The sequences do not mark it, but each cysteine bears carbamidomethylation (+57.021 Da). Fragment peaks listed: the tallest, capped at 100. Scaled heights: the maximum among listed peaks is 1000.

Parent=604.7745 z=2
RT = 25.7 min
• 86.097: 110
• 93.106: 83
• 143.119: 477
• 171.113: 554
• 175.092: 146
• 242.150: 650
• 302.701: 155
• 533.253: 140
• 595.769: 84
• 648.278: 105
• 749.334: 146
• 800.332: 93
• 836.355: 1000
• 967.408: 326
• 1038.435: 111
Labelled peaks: 533.253 (y4), 648.278 (y5 +D), 749.334 (y6 +T), 836.355 (y7 +S), 967.408 (y8 +M), 1038.435 (y9 +A), 171.113 (b2 +GL), 242.150 (b3 +A), 143.119 (a2), 595.769 (precursor-H2O 2+), 86.097 (L/I immonium)
Proposed peptides:
1. GLAMSTDCTPR (0.99)
Theoretical neutral mass: 1207.5325 Da
Share of listed intensity explained: 89%
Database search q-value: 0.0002
Observed mass: 1207.534 Da
Order not fixed by the main ion series: G1-L2, C8-R11

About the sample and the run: Biofilms were scraped from the walls of a nuclear facility storage pool at four locations. Each sample was analysed once by metaproteomics to identify taxa and compare the functions of the two main genera. Sample conditions: organism: biofilm bacterial community (Sphingomonas, Caulobacter, Acidovorax); material: biofilm scraped from pool wall; setting: storage pool for radioactive materials in a nuclear facility. Protease used: trypsin. The mass spectrometer used for acquisition was Q Exactive HF.